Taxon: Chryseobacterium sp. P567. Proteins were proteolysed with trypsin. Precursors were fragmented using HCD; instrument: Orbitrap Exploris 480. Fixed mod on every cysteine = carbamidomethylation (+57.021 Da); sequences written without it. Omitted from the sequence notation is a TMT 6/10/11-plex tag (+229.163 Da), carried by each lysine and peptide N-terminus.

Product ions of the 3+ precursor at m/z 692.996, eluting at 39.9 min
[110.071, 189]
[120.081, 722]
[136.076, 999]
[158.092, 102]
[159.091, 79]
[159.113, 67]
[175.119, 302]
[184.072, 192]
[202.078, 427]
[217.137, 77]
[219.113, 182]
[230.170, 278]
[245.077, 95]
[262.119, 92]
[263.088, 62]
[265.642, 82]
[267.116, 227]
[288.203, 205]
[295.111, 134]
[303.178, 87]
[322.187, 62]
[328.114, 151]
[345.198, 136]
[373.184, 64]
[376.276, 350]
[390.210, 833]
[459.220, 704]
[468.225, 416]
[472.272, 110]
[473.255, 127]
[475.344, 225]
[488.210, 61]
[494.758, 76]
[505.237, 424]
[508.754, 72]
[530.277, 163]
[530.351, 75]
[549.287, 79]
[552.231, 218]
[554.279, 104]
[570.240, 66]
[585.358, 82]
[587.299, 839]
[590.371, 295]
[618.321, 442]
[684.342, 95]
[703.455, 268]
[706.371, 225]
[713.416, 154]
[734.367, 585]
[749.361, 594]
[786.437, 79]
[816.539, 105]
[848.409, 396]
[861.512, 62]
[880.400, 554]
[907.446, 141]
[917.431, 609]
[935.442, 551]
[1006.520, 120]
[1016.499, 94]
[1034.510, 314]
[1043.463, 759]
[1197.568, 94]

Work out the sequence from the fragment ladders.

With a charge of 3+, the precursor at m/z 692.996 amounts to 2075.966 Da as a neutral molecule.

We read the y series from the C-terminus, starting from water plus a proton (19.018):
y1 175.119: +156.101 = R
y 303.178: +128.059 = possibly Q, or A + G
y 390.210: +87.032 = S
y 505.237: +115.027 = D
y 618.321: +113.084 = L/I
y 749.361: +131.040 = M
y 880.400: +131.039 = M
y 1043.463: +163.063 = Y
Step from the last y ion to MH+: 1033.51 = an unresolved gap

The b ladder begins at 1.007 (a proton) and is read from the N-terminus:
b1 345.198: +344.191 = D with the terminal +229.16
b2 473.255: +128.057 = Q
b3 530.277: +57.022 = G
b4 587.299: +57.022 = G
b5 734.367: +147.068 = F
b6 848.409: +114.042 = N
b7 935.442: +87.033 = S
b8 1034.510: +99.068 = V
b9 1197.568: +163.058 = Y

From these steps alone: DQGGFNSVYMMLDS<128.059>R. L = Leu or Ile.

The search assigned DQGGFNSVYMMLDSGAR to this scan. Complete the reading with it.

Gap 128.059 -> GA (128.059)
Peptide mass: 2075.961 Da (calculated).

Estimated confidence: very high, 99%
Assigned peaks: immonium Y at 136.076, b4 at 587.299, y4 at 390.210, y9 at 1043.463, immonium F at 120.081, b7-18 at 917.431, y7 at 749.361, b5 at 734.367, y8 at 880.400, b7 at 935.442, y6 at 618.321, y5 at 505.237, b6 at 848.409, b8 at 1034.510, y1 at 175.119, intact tag at 230.170, internal-YM-28 at 267.116, a5 at 706.371, b3 at 530.277, a7 at 907.446, b1 at 345.198, internal-YM at 295.111, b2 at 473.255, a8 at 1006.520, y1-17 at 158.092, b9 at 1197.568, b8-18 at 1016.499, internal-FN at 262.119, y3 at 303.178, y4-17 at 373.184, internal-MM at 263.088, y5-17 at 488.210